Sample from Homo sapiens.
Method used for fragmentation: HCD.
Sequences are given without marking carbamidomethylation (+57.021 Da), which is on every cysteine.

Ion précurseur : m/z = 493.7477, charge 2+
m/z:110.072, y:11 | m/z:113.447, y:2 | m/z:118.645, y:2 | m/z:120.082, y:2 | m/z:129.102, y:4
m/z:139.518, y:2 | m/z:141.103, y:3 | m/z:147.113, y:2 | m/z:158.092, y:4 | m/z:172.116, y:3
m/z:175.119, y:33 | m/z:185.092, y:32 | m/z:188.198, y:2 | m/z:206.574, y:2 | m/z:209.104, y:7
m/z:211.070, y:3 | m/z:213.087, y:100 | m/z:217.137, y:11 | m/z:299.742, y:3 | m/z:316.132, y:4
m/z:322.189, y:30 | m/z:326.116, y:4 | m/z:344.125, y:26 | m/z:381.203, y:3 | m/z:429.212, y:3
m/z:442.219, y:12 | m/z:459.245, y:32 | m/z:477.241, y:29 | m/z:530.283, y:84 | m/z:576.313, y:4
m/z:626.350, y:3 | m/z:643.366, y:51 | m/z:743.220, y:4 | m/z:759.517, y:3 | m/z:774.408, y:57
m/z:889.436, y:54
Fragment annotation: [(175.12, "y1 +R"), (322.19, "y2 +F"), (459.25, "y3 +H"), (530.28, "y4 +A"), (643.37, "y5 +L"), (774.41, "y6 +M"), (889.44, "y7 +D"), (213.09, "b2 +PD"), (344.13, "b3 +M"), (158.09, "y1-NH3"), (442.22, "y3-NH3"), (326.12, "b3-H2O"), (185.09, "a2"), (316.13, "a3"), (209.10, "int. AH"), (110.07, "imm. H"), (120.08, "imm. F")]
Putative peptide: PDMLAHFR - 0.99
Mods: none; Chemical formula: C44H67N13O11S; Calculated monoisotopic mass: 985.4804 Da; Error: +0.5 ppm; Explained intensity: 86%; Bonds covered: 7 of 7